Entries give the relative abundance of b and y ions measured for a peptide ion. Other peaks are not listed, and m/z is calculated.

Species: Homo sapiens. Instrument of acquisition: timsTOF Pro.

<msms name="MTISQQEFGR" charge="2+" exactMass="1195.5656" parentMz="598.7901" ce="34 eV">
<mzs>233.095 379.209 433.212 508.251 561.270 636.310 764.369 851.401 964.485 1065.532</mzs>
<intensities>37.3 25.8 38.7 35.5 14.2 56.4 96.9 100.0 55.6 21.3</intensities>
<label>"b2" "y3" "b4" "y4" "b5" "y5" "y6" "y7" "y8" "y9"</label>
</msms>

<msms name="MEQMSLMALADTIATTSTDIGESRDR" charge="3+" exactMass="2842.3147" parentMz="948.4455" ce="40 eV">
<mzs>389.149 520.189 607.221 618.794 720.305 851.346 869.416 904.935 922.383 961.477 996.995 1048.502 1062.516 1119.057 1135.534 1162.574 1228.094</mzs>
<intensities>100.0 40.9 31.2 35.8 13.6 21.6 50.6 56.2 27.3 35.2 64.8 37.5 47.2 53.4 47.7 39.2 34.7</intensities>
<label>"b3" "b4" "b5" "y11++" "b6" "b7" "y16++" "y17++" "b8" "y18++" "y19++" "y9" "y20++" "y21++" "y10" "y22++" "y23++"</label>
</msms>

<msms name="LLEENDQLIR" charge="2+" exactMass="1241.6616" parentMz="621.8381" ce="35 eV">
<mzs>288.203 356.218 529.346 644.373 714.330 758.416 887.458 1016.501 1129.585</mzs>
<intensities>36.1 20.6 57.7 100.0 86.6 86.6 72.2 73.2 59.8</intensities>
<label>"y2" "b3" "y4" "y5" "b6" "y6" "y7" "y8" "y9"</label>
</msms>

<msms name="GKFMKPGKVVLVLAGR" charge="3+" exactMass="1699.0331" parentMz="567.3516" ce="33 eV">
<mzs>303.178 416.262 487.286 515.330 628.414 684.431 689.380 727.482 757.966 874.497 954.646 973.565 1108.720</mzs>
<intensities>61.8 46.3 100.0 43.9 52.1 97.6 52.1 56.9 45.5 39.8 43.9 67.5 61.0</intensities>
<label>"y3" "y4" "b9++" "y5" "y6" "y13++" "b6" "y7" "y14++" "b8" "y9" "b9" "y11"</label>
</msms>

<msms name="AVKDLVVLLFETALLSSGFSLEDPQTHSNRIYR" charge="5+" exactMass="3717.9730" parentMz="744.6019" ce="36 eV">
<mzs>414.235 476.315 527.319 626.387 636.334 693.847 725.456 758.369 838.540 858.427 945.501 951.624 960.472 1003.988 1047.504 1104.046 1196.106 1311.151</mzs>
<intensities>39.9 62.7 40.4 28.7 85.6 5.9 33.0 59.6 21.3 95.8 31.4 29.8 46.8 39.9 100.0 48.4 41.5 49.5</intensities>
<label>"b4" "b9++" "b5" "b6" "y10++" "y11++" "b7" "y12++" "b8" "y14++" "y7" "b9" "y16++" "y17++" "y18++" "y19++" "y21++" "y23++"</label>
</msms>

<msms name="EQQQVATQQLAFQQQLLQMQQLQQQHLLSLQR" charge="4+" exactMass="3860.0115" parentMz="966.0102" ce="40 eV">
<mzs>416.262 514.226 561.823 613.294 684.331 729.462 746.423 785.379 810.452 940.002 996.544 1181.145 1225.617</mzs>
<intensities>59.0 55.9 87.4 100.0 59.0 15.0 58.3 58.3 66.9 72.5 66.2 40.2 37.8</intensities>
<label>"y3" "b4" "y9++" "b5" "b6" "y6" "y12++" "b7" "y13++" "y15++" "y16++" "y19++" "b11"</label>
</msms>